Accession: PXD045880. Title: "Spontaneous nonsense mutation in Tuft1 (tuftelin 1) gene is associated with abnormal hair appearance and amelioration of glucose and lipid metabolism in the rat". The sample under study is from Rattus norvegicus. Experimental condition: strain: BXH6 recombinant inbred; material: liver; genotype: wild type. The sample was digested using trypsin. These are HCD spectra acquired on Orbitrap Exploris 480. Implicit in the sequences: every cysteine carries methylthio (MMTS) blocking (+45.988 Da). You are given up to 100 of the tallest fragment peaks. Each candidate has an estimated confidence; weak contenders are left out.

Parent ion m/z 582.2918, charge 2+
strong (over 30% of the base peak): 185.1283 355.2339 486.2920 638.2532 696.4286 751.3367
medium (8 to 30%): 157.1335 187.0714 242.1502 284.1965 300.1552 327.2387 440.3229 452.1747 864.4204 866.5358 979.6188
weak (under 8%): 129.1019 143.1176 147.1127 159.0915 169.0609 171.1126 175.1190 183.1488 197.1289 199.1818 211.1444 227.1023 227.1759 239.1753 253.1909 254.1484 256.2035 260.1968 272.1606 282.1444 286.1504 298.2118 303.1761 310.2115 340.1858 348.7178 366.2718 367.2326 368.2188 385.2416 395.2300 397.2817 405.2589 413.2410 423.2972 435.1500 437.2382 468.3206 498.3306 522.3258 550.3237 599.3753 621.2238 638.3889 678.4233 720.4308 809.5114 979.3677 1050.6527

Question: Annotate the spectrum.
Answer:
- y1, 175.1190
- y2, 303.1761
- y3, 452.1747
- y4, 638.2532
- y5, 751.3367
- y6, 864.4204
- b2, 187.0714
- b3, 300.1552
- b4, 413.2410
- y2-NH3, 286.1504
- y3-NH3, 435.1500
- y4-NH3, 621.2238
- b2-H2O, 169.0609
- b3-H2O, 282.1444
- b4-H2O, 395.2300
- a3, 272.1606
- a4, 385.2416
- int. GLL, 284.1965
- int. GLLL, 397.2817
- immonium W, 159.0915

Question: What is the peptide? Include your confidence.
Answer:
  EGLLLWCQR	99%
Likely co-fragmented peptide: IALGIPLPEIK, 2+, precursor 582.37. Ions: y1 147.1127, b2 185.1283, y2 260.1968, b3 298.2118, b4 355.2339, b5 468.3206, y4 486.2920, y5 599.3753, y6 696.4286, y7 809.5114, y8 866.5358, y9 979.6188, y10 1050.6527